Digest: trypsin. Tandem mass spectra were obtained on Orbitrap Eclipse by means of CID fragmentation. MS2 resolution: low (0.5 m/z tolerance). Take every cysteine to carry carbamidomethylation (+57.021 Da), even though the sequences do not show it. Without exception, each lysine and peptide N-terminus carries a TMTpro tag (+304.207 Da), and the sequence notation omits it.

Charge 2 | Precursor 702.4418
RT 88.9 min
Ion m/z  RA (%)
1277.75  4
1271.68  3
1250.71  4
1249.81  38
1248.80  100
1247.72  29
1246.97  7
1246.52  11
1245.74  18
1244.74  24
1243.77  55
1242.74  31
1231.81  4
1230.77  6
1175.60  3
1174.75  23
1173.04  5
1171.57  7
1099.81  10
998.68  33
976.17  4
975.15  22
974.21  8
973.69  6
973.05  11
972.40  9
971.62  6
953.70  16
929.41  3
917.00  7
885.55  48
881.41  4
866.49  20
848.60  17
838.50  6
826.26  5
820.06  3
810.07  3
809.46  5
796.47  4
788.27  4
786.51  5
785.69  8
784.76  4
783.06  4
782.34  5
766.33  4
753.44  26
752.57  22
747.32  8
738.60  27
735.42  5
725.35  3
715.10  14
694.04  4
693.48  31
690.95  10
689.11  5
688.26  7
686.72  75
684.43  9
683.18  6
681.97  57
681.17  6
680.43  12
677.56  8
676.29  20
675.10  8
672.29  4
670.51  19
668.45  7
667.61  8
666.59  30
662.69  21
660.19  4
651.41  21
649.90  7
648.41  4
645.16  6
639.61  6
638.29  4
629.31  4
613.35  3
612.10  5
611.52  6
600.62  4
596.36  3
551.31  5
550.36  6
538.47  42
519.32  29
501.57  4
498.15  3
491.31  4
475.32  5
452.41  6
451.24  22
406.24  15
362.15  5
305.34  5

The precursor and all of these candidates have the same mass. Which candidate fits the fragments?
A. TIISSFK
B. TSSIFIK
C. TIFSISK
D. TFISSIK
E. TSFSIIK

C fits best. Count of matched b and y ions: 6 for A, 5 for B, 12 for C, 8 for D and 5 for E.

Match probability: 99%
Marked peaks:
406.24: b1
451.24: y1
452.41: y1 iso1
491.31: a2
519.32: b2
538.47: y2
648.41: b3-18
651.41: y3
666.59: b3
667.61: b3 iso1
693.48: prec-18^2
735.42: b4-18
738.60: y4
753.44: b4
838.50: a5
848.60: b5-18
866.49: b5
885.55: y5
953.70: b6
998.68: y6